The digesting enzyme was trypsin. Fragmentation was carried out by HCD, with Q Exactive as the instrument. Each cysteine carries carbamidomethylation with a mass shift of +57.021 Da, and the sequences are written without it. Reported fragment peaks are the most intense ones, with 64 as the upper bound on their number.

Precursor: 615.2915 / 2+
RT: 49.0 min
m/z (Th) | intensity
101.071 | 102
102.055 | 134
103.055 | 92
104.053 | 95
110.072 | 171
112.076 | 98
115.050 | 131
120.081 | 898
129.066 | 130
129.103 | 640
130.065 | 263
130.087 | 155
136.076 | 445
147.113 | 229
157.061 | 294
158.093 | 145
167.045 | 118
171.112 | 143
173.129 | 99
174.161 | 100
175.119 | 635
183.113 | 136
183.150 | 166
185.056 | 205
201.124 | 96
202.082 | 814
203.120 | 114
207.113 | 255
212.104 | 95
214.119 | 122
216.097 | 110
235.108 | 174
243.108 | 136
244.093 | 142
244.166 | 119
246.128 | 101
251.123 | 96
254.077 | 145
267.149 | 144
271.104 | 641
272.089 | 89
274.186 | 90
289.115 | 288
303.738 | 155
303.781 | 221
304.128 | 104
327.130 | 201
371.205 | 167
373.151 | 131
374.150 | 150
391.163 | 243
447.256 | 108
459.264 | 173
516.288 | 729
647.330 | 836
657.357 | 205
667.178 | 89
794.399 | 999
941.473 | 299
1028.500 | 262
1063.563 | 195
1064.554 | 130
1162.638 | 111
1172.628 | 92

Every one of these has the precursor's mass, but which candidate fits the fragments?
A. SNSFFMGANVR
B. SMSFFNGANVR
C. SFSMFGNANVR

The answer is A. b and y ions matched: 10 for A, 4 for B and 4 for C.

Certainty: 99%
Annotated peaks: 175.119 = y1, 274.186 = y2, 459.264 = y4, 516.288 = y5, 647.330 = y6, 794.399 = y7, 941.473 = y8, 1028.500 = y9, 202.082 = b2, 289.115 = b3, 158.093 = y1-NH3, 371.205 = y3-NH3, 185.056 = b2-NH3, 271.104 = b3-H2O, 272.089 = b3-NH3, 101.071 = GA-CO internal, 129.066 = GA internal, 207.113 = SF-CO internal, 214.119 = NV internal, 235.108 = SF internal, 243.108 = GAN internal, 374.150 = MGAN internal, 104.053 = M immonium, 120.081 = F immonium